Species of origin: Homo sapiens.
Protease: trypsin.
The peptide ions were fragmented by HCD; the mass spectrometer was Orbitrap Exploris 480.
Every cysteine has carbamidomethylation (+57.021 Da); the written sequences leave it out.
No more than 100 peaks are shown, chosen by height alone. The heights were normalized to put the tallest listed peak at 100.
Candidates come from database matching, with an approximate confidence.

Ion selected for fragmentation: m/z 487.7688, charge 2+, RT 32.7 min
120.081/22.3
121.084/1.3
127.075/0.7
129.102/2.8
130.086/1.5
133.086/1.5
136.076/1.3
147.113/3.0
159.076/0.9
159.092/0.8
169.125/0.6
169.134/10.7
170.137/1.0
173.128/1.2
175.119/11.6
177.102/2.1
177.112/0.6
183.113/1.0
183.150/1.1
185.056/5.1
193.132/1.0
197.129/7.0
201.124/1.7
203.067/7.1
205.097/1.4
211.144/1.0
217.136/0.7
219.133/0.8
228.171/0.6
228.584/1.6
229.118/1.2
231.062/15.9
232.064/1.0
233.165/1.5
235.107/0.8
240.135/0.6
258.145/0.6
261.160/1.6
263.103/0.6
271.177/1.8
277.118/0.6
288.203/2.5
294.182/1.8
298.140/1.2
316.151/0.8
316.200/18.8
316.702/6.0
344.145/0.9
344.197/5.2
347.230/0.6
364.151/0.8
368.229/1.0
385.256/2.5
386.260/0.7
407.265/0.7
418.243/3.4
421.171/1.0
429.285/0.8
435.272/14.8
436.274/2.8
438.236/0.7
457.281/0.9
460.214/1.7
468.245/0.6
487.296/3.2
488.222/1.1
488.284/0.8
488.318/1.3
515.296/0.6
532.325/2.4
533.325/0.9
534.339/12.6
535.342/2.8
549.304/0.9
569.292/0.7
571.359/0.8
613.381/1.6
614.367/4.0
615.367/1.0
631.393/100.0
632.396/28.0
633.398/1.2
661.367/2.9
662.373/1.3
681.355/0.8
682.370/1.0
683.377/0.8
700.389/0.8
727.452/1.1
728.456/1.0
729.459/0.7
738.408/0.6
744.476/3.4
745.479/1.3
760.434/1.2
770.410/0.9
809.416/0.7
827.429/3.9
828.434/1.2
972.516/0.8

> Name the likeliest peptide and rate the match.
DDIPVFLR
Reliability: 0.99

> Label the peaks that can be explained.
120.081: F immonium, 121.084: F immonium isotope, 169.134: internal-PV-CO, 170.137: internal-PV-CO isotope, 175.119: y_1, 183.150: internal-IP-CO, 197.129: internal-PV, 201.124: internal-DI-CO, 203.067: a_2, 211.144: internal-IP, 229.118: internal-DI, 231.062: b_2, 232.064: b_2 isotope, 233.165: internal-FL-CO, 261.160: internal-FL, 271.177: y_2-NH3, 288.203: y_2, 316.151: a_3, 316.200: y_5++, 316.702: y_5++ isotope, 344.145: b_3, 344.197: internal-PVF, 418.243: y_3-NH3, 435.272: y_3, 436.274: y_3 isotope, 457.281: internal-IPVF, 534.339: y_4, 535.342: y_4 isotope, 614.367: y_5-NH3, 615.367: y_5-NH3 isotope, 631.393: y_5, 632.396: y_5 isotope, 633.398: y_5 2nd isotope, 727.452: y_6-NH3, 744.476: y_6, 745.479: y_6 isotope